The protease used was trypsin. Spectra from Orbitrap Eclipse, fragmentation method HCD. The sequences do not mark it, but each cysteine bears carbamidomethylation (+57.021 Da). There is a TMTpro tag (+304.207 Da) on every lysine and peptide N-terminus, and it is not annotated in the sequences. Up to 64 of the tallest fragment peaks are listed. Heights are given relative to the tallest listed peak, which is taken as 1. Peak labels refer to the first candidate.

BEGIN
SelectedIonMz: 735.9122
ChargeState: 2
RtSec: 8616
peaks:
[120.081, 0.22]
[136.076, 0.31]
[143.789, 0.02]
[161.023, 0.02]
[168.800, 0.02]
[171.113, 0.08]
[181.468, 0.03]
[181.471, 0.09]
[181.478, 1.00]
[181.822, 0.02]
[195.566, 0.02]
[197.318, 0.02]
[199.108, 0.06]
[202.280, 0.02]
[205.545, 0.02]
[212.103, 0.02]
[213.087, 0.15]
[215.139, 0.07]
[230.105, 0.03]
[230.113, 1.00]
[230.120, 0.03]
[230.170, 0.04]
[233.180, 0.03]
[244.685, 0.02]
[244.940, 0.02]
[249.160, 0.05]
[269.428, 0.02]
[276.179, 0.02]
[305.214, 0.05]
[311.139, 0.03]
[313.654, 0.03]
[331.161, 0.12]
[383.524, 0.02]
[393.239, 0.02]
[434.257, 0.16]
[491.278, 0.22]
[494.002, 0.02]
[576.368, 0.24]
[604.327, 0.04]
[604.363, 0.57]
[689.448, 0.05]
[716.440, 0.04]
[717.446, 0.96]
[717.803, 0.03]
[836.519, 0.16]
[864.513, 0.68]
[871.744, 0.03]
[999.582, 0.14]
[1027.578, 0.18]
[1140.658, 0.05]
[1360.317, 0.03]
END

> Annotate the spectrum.
230.113 → y2
331.161 → y3
434.257 → b1
491.278 → b2
604.363 → b3
717.446 → b4
864.513 → b5
1027.578 → b6
1140.658 → b7
212.103 → y2-H2O
213.087 → y2-NH3
576.368 → a3
689.448 → a4
836.519 → a5
999.582 → a6
171.113 → int GI
199.108 → int TP
215.139 → int IT
311.139 → int FY
120.081 → F immonium
136.076 → Y immonium
305.214 → tag ion

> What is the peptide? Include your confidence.
EGILFYITPN
Reliability: 99%

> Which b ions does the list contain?
b1, b2, b3, b4, b5, b6 and b7.

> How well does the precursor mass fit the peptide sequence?
Calculated m/z: 735.9118; error: +0.5 ppm.

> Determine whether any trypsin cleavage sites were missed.
None were missed.